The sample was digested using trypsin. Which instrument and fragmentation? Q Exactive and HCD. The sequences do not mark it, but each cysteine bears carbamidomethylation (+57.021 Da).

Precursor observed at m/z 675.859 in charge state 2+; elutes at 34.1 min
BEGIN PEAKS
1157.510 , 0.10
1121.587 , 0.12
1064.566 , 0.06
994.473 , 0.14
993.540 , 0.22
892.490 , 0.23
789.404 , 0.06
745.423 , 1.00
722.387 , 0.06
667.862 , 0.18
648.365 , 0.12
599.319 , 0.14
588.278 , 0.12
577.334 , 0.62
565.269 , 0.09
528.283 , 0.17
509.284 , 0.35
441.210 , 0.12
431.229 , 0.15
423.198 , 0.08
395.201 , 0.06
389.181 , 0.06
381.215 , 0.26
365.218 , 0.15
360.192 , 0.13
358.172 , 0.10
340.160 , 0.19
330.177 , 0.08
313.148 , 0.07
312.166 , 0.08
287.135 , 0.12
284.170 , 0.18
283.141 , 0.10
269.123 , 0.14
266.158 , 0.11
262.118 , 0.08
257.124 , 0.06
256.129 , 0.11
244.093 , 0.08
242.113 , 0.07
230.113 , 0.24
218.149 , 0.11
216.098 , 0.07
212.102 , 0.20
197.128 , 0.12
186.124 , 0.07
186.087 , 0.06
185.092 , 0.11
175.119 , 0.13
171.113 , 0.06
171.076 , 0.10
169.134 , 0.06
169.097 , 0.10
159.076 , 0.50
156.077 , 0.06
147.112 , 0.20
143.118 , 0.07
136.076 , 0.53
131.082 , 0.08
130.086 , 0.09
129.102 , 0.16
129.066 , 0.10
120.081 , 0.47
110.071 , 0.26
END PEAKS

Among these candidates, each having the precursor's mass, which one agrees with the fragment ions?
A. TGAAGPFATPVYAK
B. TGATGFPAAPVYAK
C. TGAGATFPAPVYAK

It is C, TGAGATFPAPVYAK. Matches among the b and y ions: 9 for A, 8 for B and 14 for C.

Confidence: confident, 99%
Peak identities:
120.081	Imm-F
129.066	internal GA
129.102	y1-H2O
130.086	y1-NH3
131.082	a2
136.076	Imm-Y
147.112	y1
159.076	b2
169.097	internal PA
169.134	internal PV-CO
186.087	internal GAG
197.128	internal PV
212.102	b3-H2O
218.149	y2
230.113	b3
257.124	internal GAGA
269.123	b4-H2O
287.135	b4
330.177	a5
340.160	b5-H2O
358.172	b5
360.192	internal PVY
365.218	internal PAPV
381.215	y3
431.229	internal APVY
441.210	b6-H2O
528.283	internal PAPVY
577.334	y5
588.278	b7-H2O
599.319	internal PAPVYA
648.365	y6
745.423	y7
892.490	y8
993.540	y9
1064.566	y10
1121.587	y11